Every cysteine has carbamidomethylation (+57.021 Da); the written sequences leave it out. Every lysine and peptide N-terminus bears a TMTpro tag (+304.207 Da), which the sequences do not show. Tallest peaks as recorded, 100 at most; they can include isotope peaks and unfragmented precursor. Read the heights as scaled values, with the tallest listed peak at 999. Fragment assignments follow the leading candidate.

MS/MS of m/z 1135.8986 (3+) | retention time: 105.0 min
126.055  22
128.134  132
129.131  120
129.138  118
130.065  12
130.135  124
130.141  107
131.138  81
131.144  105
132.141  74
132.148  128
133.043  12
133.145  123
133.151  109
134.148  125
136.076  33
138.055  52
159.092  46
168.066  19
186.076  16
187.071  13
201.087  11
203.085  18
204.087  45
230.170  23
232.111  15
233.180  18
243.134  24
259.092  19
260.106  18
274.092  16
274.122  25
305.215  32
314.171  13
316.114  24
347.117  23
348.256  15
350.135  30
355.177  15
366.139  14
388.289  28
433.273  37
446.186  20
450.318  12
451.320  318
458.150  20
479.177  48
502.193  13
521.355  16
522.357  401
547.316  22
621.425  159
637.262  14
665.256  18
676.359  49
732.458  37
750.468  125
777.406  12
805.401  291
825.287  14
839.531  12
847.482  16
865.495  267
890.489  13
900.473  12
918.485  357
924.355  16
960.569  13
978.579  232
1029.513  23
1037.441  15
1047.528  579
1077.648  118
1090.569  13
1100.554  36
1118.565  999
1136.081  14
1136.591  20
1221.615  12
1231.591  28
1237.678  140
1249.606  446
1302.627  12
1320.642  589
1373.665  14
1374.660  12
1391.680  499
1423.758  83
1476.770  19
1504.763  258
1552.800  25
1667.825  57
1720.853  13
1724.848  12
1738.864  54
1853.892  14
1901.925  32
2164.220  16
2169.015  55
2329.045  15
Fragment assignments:
| m/z | ion |
|---|---|
| 451.32 | y_1 |
| 522.36 | y_2 |
| 621.43 | y_3 |
| 750.47 | y_4 |
| 865.50 | y_5 |
| 978.58 | y_6 |
| 1077.65 | y_7 |
| 1237.68 | y_8 |
| 1423.76 | y_9 |
| 1552.80 | y_10 |
| 1738.86 | y_12 |
| 1901.93 | y_13 |
| 433.27 | b_1 |
| 547.32 | b_2 |
| 676.36 | b_3 |
| 805.40 | b_4 |
| 918.49 | b_5 |
| 1047.53 | b_6 |
| 1118.57 | b_7 |
| 1249.61 | b_8 |
| 1320.64 | b_9 |
| 1391.68 | b_10 |
| 1504.76 | b_11 |
| 1667.83 | b_12 |
| 1724.85 | b_13 |
| 1853.89 | b_14 |
| 2169.02 | b_16 |
| 2329.05 | b_17 |
| 732.46 | y_4-H2O |
| 847.48 | y_5-H2O |
| 960.57 | y_6-H2O |
| 1720.85 | y_12-H2O |
| 900.47 | b_5-H2O |
| 1029.51 | b_6-H2O |
| 1100.55 | b_7-H2O |
| 1231.59 | b_8-H2O |
| 1302.63 | b_9-H2O |
| 1373.67 | b_10-H2O |
| 777.41 | a_4 |
| 890.49 | a_5 |
| 1090.57 | a_7 |
| 1221.62 | a_8 |
| 1476.77 | a_11 |
| 187.07 | int GE |
| 201.09 | int EA |
| 203.09 | int AM |
| 232.11 | int CV-CO |
| 243.13 | int EI |
| 259.09 | int EE |
| 260.11 | int CV |
| 274.12 | int AMA |
| 314.17 | int IEA |
| 316.11 | int GEE |
| 347.12 | int WC |
| 350.14 | int YGE |
| 446.19 | int WCV |
| 479.18 | int YGEE |
| 502.19 | int GEEW |
| 133.04 | immonium C(cam) |
| 136.08 | immonium Y |
| 159.09 | immonium W |
| 305.22 | cleaved tag |
| 128.13 | reporter ion |
| 129.13 | reporter ion |
| 129.14 | reporter ion |
| 130.14 | reporter ion |
| 130.14 | reporter ion |
| 131.14 | reporter ion |
| 131.14 | reporter ion |
| 132.14 | reporter ion |
| 132.15 | reporter ion |
| 133.15 | reporter ion |
| 133.15 | reporter ion |
| 134.15 | reporter ion |
| 1374.66 | b_10-H2O isotope |
Sequence: QNEEIEAMAAIYGEEWCVIDEVAK
Est. probability: 99%
Mods: only the fixed ones
Chemical formula: C137[13C]14H235N31[15N]4O49S2
Theoretical neutral mass: 3404.6765 Da
Mass error: -0.8 ppm
Share of listed intensity explained: 95%
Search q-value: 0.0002
Protein match: Protein IMPACT (Impact, Q5GFD9)
Position in protein: 12-35
Residues whose order the peaks leave open: none

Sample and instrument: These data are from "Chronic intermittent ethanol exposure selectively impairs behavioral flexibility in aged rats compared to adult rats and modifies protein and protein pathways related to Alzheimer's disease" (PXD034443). Sample source (organism): Rattus norvegicus. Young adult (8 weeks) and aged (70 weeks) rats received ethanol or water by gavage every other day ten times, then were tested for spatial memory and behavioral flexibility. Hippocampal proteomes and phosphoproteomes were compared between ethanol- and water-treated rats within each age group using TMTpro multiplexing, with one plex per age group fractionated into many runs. Recorded for this sample: material: hippocampus; time: aged (70 weeks old at start); tmt mix: ethanol gavage and water gavage rats; fraction: 14. Digestion of the proteins employed trypsin. Acquired on Q Exactive HF.